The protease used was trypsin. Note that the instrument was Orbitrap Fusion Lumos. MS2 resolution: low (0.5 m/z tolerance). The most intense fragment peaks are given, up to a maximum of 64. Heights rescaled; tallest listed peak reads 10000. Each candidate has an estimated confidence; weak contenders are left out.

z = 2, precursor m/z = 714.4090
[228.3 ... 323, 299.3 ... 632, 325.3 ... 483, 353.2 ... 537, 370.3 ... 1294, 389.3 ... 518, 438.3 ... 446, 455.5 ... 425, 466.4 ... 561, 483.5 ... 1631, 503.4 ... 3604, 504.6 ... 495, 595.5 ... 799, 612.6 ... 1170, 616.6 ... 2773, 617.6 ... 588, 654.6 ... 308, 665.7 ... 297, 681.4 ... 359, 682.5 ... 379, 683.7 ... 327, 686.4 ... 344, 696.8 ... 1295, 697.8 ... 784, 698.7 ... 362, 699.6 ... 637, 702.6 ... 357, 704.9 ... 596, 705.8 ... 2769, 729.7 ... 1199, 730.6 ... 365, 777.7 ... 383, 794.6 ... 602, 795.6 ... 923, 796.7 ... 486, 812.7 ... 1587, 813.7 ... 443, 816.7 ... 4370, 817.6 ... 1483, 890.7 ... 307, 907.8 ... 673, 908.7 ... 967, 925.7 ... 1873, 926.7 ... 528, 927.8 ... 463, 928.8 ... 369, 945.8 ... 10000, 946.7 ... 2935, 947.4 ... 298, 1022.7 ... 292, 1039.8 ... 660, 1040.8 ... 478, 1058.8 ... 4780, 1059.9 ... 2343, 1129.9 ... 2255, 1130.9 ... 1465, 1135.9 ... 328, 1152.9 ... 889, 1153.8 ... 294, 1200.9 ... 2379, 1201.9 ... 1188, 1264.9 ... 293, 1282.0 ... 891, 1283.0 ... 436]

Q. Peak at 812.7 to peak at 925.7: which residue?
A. Observed 113.0, residue mass 113.1, matched to leucine or isoleucine (L/I).

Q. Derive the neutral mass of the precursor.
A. First m/z − 1.00728, then × 2: 1426.803 Da.

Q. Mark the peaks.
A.
mz,ion
945.8,y8
1058.8,y9
816.7,y7
503.4,y4
946.7,y8+i
616.6,y5
705.8,precursor-18(2+)
1200.9,y11
1059.9,y9+i
1129.9,y10
925.7,b9
483.5,b5
812.7,b8
817.6,y7+i
1130.9,y10+i
370.3,b4
729.7,y6
1201.9,y11+i
612.6,b6
908.7,b9-17
795.6,b8-17
1282.0,b12
1152.9,b11
595.5,b6-17
907.8,b9-18
1039.8,b10
699.6,b7
299.3,b3
794.6,b8-18
617.6,y5+i
466.4,b5-17
926.7,b9+i
389.3,y3
504.6,y4+i
796.7,b8-17+i
813.7,b8+i
1283.0,b12+i
455.5,a5
682.5,b7-17
730.6,y6+i
1135.9,b11-17
228.3,b2
1153.8,b11+i
1264.9,b12-17
1022.7,b10-17

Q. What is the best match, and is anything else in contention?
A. LNAAIESLLNLEK, firm

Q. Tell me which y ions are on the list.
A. y3, y4, y5, y6, y7, y8, y9, y10 and y11.

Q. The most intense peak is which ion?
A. The ion observed at m/z 945.8 is y8. It represents the last 8 residues (ESLLNLEK), charge 1+.

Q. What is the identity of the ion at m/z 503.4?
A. Ion y4 is the peak at m/z 503.4: the last 4 residues (NLEK), charge 1+.